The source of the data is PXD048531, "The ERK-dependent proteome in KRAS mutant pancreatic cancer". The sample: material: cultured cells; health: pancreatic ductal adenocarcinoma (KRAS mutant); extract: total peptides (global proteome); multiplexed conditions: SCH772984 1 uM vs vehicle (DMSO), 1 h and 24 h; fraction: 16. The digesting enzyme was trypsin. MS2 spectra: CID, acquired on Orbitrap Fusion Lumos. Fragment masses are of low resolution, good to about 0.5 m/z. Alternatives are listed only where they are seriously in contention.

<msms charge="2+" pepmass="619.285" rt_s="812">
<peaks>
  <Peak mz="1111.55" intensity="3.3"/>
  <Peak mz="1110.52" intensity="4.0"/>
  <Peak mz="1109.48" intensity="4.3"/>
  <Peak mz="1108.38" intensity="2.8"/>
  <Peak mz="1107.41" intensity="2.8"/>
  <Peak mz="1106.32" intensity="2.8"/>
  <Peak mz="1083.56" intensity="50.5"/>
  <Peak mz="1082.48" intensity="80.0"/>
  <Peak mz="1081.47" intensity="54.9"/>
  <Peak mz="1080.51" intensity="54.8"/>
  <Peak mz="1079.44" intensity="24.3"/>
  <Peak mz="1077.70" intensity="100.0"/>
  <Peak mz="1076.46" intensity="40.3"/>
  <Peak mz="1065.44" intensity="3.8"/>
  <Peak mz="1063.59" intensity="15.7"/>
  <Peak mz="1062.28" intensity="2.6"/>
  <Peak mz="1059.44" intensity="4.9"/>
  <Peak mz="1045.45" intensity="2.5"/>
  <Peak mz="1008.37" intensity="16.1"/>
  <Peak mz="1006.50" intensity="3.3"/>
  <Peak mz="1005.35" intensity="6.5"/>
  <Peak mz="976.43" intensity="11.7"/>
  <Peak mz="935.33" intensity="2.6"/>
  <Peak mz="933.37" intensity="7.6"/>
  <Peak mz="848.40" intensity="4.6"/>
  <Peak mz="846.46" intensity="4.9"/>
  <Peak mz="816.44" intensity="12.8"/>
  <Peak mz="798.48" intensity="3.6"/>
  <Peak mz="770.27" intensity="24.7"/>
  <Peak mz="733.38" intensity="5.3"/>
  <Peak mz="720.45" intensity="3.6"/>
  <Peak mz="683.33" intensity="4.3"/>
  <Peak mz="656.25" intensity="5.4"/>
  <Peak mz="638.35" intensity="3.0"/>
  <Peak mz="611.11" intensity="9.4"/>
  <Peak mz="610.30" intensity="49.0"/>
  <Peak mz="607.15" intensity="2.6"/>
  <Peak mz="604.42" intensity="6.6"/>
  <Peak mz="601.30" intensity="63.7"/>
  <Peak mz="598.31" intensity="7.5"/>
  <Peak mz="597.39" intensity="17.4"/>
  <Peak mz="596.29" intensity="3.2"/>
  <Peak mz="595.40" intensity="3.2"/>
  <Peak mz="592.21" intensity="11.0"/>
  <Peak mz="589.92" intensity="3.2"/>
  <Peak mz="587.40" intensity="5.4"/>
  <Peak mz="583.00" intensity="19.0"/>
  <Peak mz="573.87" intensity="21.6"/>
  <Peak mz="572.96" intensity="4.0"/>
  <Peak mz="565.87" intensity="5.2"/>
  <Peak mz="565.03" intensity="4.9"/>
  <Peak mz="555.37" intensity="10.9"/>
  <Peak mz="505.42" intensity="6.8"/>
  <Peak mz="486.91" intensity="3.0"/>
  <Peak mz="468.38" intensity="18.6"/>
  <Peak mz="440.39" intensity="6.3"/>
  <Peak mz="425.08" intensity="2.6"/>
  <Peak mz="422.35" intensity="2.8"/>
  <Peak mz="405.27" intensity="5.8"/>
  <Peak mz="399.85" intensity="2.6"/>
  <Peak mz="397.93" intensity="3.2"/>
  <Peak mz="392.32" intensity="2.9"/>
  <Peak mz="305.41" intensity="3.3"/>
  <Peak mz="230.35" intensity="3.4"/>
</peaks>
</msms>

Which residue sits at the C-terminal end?
Arginine, i.e. R.

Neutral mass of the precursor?
1236.555 Da, which is the difference m/z − 1.00728 multiplied by 2.

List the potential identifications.
[TMTpro]-YSTC[Carbamidomethyl]C[Carbamidomethyl]SR (99%)

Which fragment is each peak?
405.27 y3-17
422.35 y3
440.39 a1
468.38 b1
555.37 b2
610.30 prec-18^2+
638.35 b3-18
683.33 y5
770.27 y6
798.48 b4-18
816.44 b4
976.43 b5
1045.45 b6-18
1063.59 b6

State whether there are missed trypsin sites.
No site was missed.

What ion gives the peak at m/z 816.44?
The ion at m/z 816.44 is b4, corresponding to the first 4 residues (YSTC), charge 1+.